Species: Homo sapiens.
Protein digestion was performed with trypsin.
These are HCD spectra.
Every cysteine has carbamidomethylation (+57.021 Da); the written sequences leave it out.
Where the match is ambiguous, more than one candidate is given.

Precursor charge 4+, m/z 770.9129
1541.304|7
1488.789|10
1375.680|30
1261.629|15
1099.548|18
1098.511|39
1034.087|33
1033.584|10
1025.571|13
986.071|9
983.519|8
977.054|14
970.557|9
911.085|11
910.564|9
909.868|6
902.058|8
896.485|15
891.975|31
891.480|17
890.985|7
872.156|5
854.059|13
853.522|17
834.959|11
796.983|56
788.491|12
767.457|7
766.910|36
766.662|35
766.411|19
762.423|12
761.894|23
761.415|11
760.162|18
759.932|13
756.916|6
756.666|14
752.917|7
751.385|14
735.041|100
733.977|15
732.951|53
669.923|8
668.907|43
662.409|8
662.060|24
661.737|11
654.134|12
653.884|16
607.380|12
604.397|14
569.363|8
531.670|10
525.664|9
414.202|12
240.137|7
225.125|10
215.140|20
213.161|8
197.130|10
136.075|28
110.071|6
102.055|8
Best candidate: [Gln->pyro-Glu]-QLEDGRTLSDYNIQKESTLHLVLRLR
Estimated confidence: 90%
Other candidates: none found
PTMs: cyclisation to pyroglutamate on the N-terminus | Elemental formula: C134H222N40O43 | Precursor error: -6.1 ppm | Observed mass: 3079.622 Da | Stretches of unproven order: Q1-L2, E3-D10, S17-R26
Assignments: y10^2+ 604.397, y11^2+ 668.907, y12^2+ 732.951, y13^2+ 796.983, y14^2+ 853.522, y14^3+ 569.363, y15^2+ 910.564, b2 225.125, b10 1098.511, a2 197.130, p-H2O^4+ 766.411, p-NH3^4+ 766.662, imm E 102.055, imm H 110.071, imm Y 136.075, p-NH3^4+ M+1 766.910